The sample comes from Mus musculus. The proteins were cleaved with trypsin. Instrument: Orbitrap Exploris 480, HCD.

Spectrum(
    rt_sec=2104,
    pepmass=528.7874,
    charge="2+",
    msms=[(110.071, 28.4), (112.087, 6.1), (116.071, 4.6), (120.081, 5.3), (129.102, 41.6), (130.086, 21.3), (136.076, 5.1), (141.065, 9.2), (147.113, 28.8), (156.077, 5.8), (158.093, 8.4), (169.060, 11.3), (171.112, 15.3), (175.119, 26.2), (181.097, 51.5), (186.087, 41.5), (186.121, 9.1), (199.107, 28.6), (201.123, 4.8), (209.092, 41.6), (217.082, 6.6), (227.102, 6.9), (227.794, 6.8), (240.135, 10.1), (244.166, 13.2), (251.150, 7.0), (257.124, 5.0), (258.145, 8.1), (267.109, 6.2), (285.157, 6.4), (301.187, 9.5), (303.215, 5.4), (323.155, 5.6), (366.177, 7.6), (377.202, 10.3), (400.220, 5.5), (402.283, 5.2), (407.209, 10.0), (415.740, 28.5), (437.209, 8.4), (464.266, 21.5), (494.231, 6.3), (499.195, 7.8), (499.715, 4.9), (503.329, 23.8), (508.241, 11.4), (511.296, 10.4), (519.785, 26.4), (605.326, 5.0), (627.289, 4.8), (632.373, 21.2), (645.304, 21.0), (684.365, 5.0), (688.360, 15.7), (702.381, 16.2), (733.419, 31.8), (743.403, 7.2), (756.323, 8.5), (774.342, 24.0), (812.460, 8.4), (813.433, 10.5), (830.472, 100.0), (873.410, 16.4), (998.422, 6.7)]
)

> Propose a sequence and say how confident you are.
EPPTETVRK
Certainty: confident
Also possible: -

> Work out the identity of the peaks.
- y1, 147.11
- y2, 303.22
- y3, 402.28
- y4, 503.33
- y5, 632.37
- y6, 733.42
- y7, 830.47
- y7++, 415.74
- y8++, 464.27
- b2, 227.10
- y1-H2O, 129.10
- y1-NH3, 130.09
- y7-H2O, 812.46
- b2-H2O, 209.09
- a2, 199.11
- prec-H2O++, 519.79
- internal TV, 201.12
- internal PTETVR, 684.37
- imm R-NH3, 112.09

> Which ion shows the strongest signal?
The annotation at m/z 830.472 is y7, which stands for the last 7 residues (PTETVRK), charge 1+.

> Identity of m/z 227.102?
The peak at m/z 227.102 is assigned to b2, which represents the first 2 residues (EP), charge 1+.